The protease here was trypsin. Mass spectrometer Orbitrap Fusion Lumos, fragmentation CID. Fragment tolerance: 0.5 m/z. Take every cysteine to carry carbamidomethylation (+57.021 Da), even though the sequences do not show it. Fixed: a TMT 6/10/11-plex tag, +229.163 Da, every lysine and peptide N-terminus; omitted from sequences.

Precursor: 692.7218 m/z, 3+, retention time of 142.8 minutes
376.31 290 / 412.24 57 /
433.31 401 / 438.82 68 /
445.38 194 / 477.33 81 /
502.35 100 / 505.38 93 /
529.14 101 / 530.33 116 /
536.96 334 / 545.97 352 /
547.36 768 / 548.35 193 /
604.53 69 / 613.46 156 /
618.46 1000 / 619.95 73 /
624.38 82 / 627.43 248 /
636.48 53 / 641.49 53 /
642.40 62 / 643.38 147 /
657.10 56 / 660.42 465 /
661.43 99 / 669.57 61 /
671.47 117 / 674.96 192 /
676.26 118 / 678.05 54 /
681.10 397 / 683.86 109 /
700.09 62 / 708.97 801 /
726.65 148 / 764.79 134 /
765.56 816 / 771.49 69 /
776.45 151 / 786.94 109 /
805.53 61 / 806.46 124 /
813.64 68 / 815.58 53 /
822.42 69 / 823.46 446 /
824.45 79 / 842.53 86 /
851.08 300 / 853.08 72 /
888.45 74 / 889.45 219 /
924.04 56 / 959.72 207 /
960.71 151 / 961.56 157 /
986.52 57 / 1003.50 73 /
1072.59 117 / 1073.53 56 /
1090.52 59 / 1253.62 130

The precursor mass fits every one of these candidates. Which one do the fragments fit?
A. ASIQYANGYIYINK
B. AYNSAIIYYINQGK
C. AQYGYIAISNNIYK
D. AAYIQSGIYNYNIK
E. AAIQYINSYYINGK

Option E. Matched b and y ions stand at 3 for A, 5 for B, 3 for C, 5 for D and 17 for E.

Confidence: 0.99
Peak annotations:
  376.31 y1
  412.24 y5 2+
  433.31 y2
  445.38 b6 2+
  502.35 b7 2+
  530.33 y3-NH3
  536.96 b8-H2O 2+ or y7 2+
  545.97 b8 2+
  547.36 y3
  548.35 y3 isotope
  613.46 b4
  618.46 b9-H2O 2+
  627.43 b9 2+
  643.38 y4-NH3
  660.42 y4
  661.43 y4 isotope
  708.97 b10 2+
  765.56 b11 2+
  776.45 b5
  805.53 y5-H2O
  806.46 y5-NH3
  822.42 b12 2+
  823.46 y5
  824.45 y5 isotope
  851.08 b13 2+
  853.08 y12 2+
  888.45 y13 2+
  889.45 b6
  986.52 y6
  1003.50 b7
  1072.59 b8-H2O
  1090.52 b8
  1253.62 b9